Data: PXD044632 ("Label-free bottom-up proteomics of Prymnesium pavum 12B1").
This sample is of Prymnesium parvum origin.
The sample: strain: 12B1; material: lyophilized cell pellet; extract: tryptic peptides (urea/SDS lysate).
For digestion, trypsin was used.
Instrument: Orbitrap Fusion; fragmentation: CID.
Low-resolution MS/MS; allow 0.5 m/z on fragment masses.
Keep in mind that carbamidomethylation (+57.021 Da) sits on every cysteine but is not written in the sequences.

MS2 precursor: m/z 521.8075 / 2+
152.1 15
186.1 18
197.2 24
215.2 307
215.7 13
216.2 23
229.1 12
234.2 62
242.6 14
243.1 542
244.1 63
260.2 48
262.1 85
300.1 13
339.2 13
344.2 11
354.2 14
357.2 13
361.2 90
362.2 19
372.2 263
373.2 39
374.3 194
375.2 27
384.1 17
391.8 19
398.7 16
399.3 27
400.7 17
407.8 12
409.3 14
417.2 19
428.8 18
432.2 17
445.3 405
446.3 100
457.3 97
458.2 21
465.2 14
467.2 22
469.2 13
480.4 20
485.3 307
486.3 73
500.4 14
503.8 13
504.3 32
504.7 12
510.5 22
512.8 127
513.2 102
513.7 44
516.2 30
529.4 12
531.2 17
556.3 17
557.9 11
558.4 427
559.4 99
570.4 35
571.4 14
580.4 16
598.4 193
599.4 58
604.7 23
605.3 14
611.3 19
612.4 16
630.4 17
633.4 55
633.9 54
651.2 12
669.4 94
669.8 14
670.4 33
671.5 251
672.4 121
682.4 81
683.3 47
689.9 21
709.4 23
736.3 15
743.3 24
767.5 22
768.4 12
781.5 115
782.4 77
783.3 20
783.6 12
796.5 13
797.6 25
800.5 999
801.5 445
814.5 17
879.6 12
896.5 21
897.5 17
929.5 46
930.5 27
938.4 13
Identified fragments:
m/z 260.2: y2
m/z 374.3: y3
m/z 445.3: y4
m/z 558.4: y5
m/z 671.5: y6
m/z 800.5: y7
m/z 929.5: y8
m/z 243.1: b2
m/z 372.2: b3
m/z 485.3: b4
m/z 598.4: b5
m/z 669.4: b6
m/z 896.5: b8
m/z 467.2: b4-H2O
m/z 215.2: a2
m/z 457.3: a4
m/z 570.4: a5
m/z 512.8: p-H2O^2+
m/z 373.2: b3 M+1
m/z 375.2: y3 M+1
m/z 446.3: y4 M+1
m/z 486.3: b4 M+1
m/z 559.4: y5 M+1
m/z 599.4: b5 M+1
m/z 672.4: y6 M+1
m/z 801.5: y7 M+1
m/z 930.5: y8 M+1
Best candidate: LEEIIANLK (prob. 0.99)
Elemental formula: C47H83N11O15; Error: -6.3 ppm; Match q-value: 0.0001; Observed mass: 1041.600 Da